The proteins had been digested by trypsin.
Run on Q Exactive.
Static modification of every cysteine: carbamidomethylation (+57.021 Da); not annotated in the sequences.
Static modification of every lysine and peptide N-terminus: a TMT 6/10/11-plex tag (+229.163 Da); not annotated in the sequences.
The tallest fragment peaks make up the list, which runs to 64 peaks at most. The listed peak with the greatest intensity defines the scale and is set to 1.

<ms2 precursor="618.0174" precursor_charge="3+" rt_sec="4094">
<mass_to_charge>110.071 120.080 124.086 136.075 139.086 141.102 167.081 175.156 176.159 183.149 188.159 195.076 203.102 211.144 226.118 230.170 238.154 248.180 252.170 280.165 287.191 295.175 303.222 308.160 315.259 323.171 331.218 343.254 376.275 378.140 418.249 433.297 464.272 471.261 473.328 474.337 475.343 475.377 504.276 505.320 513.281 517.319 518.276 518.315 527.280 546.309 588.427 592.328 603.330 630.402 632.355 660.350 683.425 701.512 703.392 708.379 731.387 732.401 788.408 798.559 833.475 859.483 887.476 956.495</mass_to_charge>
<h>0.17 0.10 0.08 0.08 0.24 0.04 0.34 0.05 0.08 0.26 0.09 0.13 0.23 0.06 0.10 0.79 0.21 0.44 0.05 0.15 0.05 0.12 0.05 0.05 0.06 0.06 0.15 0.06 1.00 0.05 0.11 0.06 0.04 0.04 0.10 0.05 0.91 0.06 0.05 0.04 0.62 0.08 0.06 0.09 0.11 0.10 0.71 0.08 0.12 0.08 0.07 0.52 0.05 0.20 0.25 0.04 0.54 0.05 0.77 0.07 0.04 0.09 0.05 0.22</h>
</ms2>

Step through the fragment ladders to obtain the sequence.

A precursor at m/z 618.0174 with charge 3+ means a neutral mass of 1851.030 Da.

Starting from water plus a proton (19.018), the y series reads from the C-terminus:
y1 376.275: +357.257 = K(+229.16)
y2 475.343: +99.068 = V
y3 588.427: +113.084 = L/I
y4 701.512: +113.085 = L/I
y5 798.559: +97.047 = P
From the last y ion to the intact peptide (MH+): 1053.48 = an unread stretch

The b series goes from the N-terminus, and its starting value is a proton (1.007):
b1 331.218: +330.211 = T with the terminal +229.16
b2 418.249: +87.031 = S
b3 546.309: +128.060 = Q
b4 603.330: +57.021 = G
b5 660.350: +57.020 = G
b6 731.387: +71.037 = A
b7 788.408: +57.021 = G
b8 887.476: +99.068 = V

The complement of y 798.559 lies 167.01 from b 887.476: S(+79.97)

For the matched peptide, TSQGGAGVS(ph)PLLVK, the calculated mass is 1851.027 Da. These steps cannot tell L from I.

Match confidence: secure, 99%
Fragment matches:
183.15 → internal PL-CO
211.14 → internal PL
230.17 → intact tag
303.22 → a1
331.22 → b1
376.28 → y1
378.14 → internal S(ph)PL
418.25 → b2
475.34 → y2
518.32 → a3
546.31 → b3
588.43 → y3
603.33 → b4
632.36 → a5
660.35 → b5
701.51 → y4
703.39 → a6
731.39 → b6
788.41 → b7
798.56 → y5
859.48 → a8
887.48 → b8
956.50 → b9-H3PO4